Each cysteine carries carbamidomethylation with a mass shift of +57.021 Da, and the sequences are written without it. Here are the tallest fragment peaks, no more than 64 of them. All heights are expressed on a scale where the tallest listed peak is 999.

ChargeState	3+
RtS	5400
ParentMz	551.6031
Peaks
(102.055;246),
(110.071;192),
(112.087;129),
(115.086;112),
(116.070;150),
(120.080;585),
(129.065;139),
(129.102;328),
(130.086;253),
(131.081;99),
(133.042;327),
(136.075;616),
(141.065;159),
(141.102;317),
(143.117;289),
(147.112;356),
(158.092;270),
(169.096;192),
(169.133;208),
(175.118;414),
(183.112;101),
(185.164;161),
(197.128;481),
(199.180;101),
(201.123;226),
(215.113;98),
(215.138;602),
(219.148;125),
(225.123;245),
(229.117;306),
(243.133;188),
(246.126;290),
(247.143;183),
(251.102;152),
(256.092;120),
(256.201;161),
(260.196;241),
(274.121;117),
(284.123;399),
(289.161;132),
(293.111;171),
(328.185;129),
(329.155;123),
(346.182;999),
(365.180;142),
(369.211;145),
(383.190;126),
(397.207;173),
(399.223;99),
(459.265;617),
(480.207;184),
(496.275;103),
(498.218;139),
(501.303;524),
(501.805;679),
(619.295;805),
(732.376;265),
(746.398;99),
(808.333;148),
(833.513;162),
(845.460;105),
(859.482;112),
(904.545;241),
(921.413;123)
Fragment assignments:
a1	102.055
imm(R-NH3)	112.087
imm(C(cam))	133.042
imm(Y)	136.075
y1-NH3	158.092
y1	175.118
y2-NH3	215.113
a2	215.138
b2-H2O	225.123
b2	243.133
y3	289.161
y4-NH3	329.155
y4	346.182
b4-H2O	383.190
y5	459.265
b5-H2O	498.218
y6	619.295
y7	732.376
b7	808.333
y8	845.460
b8	921.413
First choice: ELGTDYELLCLGGGR [99%]
Modifications: only the fixed ones
Calculated mass: 1651.7876 Da
Bond coverage: 8 of 14
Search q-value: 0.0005

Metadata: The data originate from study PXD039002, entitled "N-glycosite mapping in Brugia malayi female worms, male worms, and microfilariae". Biological source: Brugia malayi. Recorded for this sample: material: microfilariae; time: microfilariae; treatment: PNGase F deglycosylation in 18O water; extract: total tryptic peptides (no enrichment). Enzyme used for proteolysis: trypsin. Instrument used: Q Exactive. Fragmentation used: HCD.